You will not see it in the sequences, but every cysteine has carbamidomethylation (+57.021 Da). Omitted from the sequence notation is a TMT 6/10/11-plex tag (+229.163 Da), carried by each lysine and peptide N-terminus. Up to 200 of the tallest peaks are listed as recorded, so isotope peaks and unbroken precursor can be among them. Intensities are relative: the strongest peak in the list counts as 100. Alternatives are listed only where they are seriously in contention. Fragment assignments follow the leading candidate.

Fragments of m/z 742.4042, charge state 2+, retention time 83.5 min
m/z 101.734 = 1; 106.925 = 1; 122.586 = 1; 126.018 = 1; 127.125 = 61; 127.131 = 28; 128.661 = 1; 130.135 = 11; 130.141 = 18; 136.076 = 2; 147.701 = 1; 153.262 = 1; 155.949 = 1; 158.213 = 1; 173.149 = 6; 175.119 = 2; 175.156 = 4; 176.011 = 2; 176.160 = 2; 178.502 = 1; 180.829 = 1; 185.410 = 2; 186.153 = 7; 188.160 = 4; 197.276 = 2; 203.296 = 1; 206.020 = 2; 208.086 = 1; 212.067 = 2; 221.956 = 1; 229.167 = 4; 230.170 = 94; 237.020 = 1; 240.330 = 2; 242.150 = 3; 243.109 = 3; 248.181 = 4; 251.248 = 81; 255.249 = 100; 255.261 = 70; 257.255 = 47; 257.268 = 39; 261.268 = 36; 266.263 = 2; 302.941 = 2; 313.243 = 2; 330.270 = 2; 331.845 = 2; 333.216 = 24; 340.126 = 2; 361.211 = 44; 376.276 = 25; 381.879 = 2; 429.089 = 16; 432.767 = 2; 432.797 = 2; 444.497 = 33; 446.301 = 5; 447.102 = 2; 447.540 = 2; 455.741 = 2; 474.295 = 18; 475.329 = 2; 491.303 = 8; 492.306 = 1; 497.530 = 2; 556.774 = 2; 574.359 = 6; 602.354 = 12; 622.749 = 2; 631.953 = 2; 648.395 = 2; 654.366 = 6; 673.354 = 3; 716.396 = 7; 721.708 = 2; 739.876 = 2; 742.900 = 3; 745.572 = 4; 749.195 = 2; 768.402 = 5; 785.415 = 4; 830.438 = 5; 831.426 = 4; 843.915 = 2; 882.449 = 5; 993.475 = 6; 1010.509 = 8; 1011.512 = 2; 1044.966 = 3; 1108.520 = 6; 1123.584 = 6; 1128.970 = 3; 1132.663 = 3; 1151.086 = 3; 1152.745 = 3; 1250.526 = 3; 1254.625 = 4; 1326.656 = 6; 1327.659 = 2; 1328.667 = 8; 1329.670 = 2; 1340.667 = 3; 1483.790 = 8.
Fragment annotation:
m/z 230.17: cleaved tag
m/z 127.13: reporter ion
m/z 361.21: b1
m/z 127.13: reporter ion
m/z 376.28: y1
m/z 333.22: a1
m/z 130.14: reporter ion
m/z 474.30: b2
m/z 602.35: b3
m/z 130.14: reporter ion
m/z 491.30: y2
m/z 1010.51: y6
m/z 1483.79: p
m/z 716.40: b4
m/z 654.37: y3
m/z 993.48: y6-NH3
m/z 1123.58: y7
m/z 574.36: a3
m/z 1108.52: b7
m/z 768.40: y4
m/z 882.45: y5
m/z 830.44: b5
m/z 446.30: a2
m/z 1011.51: y6 iso1
m/z 136.08: immonium Y
m/z 492.31: y2 iso1
Likeliest peptide: MLQNNYDK
Match probability: 99%
Molecular formula: C59[13C]8H108N14[15N]2O19S; Calculated monoisotopic mass: 1482.7906 Da; Precursor mass error: +2.2 ppm; Bonds covered: 7 of 7; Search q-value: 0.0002; Stretches of unproven order: none

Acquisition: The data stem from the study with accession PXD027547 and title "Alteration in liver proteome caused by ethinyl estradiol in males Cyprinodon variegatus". Sampled organism(s): Cyprinodon variegatus. Cleavage enzyme: trypsin. The mass spectrometer was LTQ Orbitrap Elite.